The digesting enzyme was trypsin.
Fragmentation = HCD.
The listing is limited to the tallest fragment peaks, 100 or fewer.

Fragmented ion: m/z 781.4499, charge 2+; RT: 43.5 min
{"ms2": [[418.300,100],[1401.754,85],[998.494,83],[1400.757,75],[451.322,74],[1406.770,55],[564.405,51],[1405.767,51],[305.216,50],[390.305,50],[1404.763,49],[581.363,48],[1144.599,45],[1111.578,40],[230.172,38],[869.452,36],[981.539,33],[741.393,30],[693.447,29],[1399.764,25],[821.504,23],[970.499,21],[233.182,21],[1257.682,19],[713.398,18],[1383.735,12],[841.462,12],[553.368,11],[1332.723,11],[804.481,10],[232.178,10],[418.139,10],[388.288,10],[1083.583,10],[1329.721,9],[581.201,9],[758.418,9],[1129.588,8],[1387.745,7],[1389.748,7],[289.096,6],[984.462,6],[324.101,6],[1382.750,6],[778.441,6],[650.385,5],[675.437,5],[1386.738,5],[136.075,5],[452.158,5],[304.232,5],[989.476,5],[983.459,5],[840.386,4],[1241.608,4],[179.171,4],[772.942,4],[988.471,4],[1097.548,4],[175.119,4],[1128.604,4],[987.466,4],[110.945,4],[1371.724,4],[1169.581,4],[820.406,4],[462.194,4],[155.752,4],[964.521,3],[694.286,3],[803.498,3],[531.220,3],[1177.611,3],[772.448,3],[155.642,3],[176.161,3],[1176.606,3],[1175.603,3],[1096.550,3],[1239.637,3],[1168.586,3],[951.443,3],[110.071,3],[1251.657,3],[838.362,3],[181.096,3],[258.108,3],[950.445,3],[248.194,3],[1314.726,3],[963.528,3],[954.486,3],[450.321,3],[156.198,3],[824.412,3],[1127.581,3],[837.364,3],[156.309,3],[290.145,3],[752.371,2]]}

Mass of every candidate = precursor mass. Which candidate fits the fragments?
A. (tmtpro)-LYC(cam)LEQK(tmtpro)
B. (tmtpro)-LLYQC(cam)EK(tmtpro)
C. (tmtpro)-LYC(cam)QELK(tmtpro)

C
In terms of matched b and y ions, the counts are 8 for A, 4 for B and 12 for C.

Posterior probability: 0.99
Peak assignments:
y1 451.322
y2 564.405
y3 693.447
y4 821.504
y5 981.539
y6 1144.599
b1 418.300
b2 581.363
b3 741.393
b4 869.452
b5 998.494
b6 1111.578
y3-H2O 675.437
y4-H2O 803.498
y4-NH3 804.481
y5-H2O 963.528
y6-NH3 1127.581
a1 390.305
a2 553.368
a3 713.398
a4 841.462
a5 970.499
a6 1083.583
p-H2O^2 772.448
p-NH3^2 772.942
int. QE 258.108
int. C(cam)Q 289.096
int. YC(cam) 324.101
int. C(cam)QE 418.139
int. YC(cam)Q 452.158
int. C(cam)QEL 531.220
int. YC(cam)QE 581.201
imm. Y 136.075
intact tag 305.216